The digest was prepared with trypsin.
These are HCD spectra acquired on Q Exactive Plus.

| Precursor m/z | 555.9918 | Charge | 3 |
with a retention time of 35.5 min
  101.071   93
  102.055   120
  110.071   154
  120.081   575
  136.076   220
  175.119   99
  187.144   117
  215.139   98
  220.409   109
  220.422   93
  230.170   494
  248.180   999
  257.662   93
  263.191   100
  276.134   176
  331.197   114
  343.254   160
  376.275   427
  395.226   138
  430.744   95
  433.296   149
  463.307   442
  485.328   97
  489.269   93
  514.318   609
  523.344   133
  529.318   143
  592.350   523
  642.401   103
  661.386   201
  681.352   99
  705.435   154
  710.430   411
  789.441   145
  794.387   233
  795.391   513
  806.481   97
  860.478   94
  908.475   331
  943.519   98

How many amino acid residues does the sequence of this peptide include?
Length: 11 residues.

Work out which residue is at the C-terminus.
K, lysine.

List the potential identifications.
{"(tmt)-GVQFQATLESK(tmt)": "99%"}

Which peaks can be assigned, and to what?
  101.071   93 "immonium Q"
  102.055   120 "immonium E"
  110.071   154 "?"
  120.081   575 "immonium F"
  136.076   220 "?"
  175.119   99 "?"
  187.144   117 "?"
  215.139   98 "?"
  220.409   109 "?"
  220.422   93 "?"
  230.170   494 "tag ion"
  248.180   999 "?"
  257.662   93 "?"
  263.191   100 "?"
  276.134   176 "?"
  331.197   114 "?"
  343.254   160 "?"
  376.275   427 "y1"
  395.226   138 "?"
  430.744   95 "?"
  433.296   149 "?"
  463.307   442 "y2"
  485.328   97 "?"
  489.269   93 "?"
  514.318   609 "b3"
  523.344   133 "?"
  529.318   143 "?"
  592.350   523 "y3"
  642.401   103 "?"
  661.386   201 "b4"
  681.352   99 "?"
  705.435   154 "y4"
  710.430   411 "?"
  789.441   145 "b5"
  794.387   233 "?"
  795.391   513 "?"
  806.481   97 "y5"
  860.478   94 "b6"
  908.475   331 "?"
  943.519   98 "b7-H2O"

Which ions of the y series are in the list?
y1, y2, y3, y4 and y5.

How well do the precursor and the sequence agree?
The calculated m/z equals 555.9907; accordingly, the error equals +2.0 ppm.

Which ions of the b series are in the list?
b3, b4, b5 and b6.

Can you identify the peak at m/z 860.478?
Ion: b6. m/z: 860.478. Corresponds to the first 6 residues (GVQFQA), charge 1+.